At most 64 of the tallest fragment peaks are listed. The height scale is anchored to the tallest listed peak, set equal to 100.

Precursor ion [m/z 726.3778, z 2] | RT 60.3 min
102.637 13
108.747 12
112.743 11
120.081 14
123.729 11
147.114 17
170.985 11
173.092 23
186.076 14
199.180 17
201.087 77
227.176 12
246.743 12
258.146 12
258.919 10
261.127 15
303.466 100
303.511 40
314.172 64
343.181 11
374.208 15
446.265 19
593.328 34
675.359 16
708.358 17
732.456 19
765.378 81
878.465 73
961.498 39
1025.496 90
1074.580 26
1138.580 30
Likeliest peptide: AELLM(ox)LGDFGLEK (prob. 0.99)
Modified residues: oxidation on M5
Elemental formula: C65H106N14O21S
Theoretical neutral mass: 1450.7378 Da
Precursor error: +2.3 ppm
Bond coverage: 9 of 12
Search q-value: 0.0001
Protein match: Low molecular weight phosphotyrosine protein phosphatase 1 (primo-1, P82890)
Taxon: Drosophila melanogaster
Measured neutral mass: 1450.741 Da
Order not shown by the fragments: A1-E2, G10-E12
Ion assignments: 1025.496 [y9], 765.378 [y7], 201.087 [b2], 878.465 [y8], 314.172 [b3], 961.498 [y9-CH4SO], 593.328 [y5], 1138.580 [y10], 1074.580 [y10-CH4SO], 173.092 [a2], 446.265 [y4], 199.180 [int LL-CO], 708.358 [y6], 147.114 [y1], 261.127 [int LM(ox)], 120.081 [immonium F], 227.176 [int LL], 258.146 [y2-H2O]

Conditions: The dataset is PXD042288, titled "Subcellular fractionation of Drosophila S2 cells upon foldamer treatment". Sample origin: Drosophila melanogaster. Cells were separated with a subcellular protein fractionation kit with an adapted MNase step, then digested by iST with SP3. Peptides were run on nanoLC C18 with a 50-min gradient and DDA on a Q Exactive HF or Orbitrap Exploris 480. Recorded for this sample: material: cultured cells; medium: Schneider's Drosophila medium; time: 48 h. Proteolysis was carried out with trypsin. The fragmentation method was HCD, and the measurements were made on Q Exactive HF.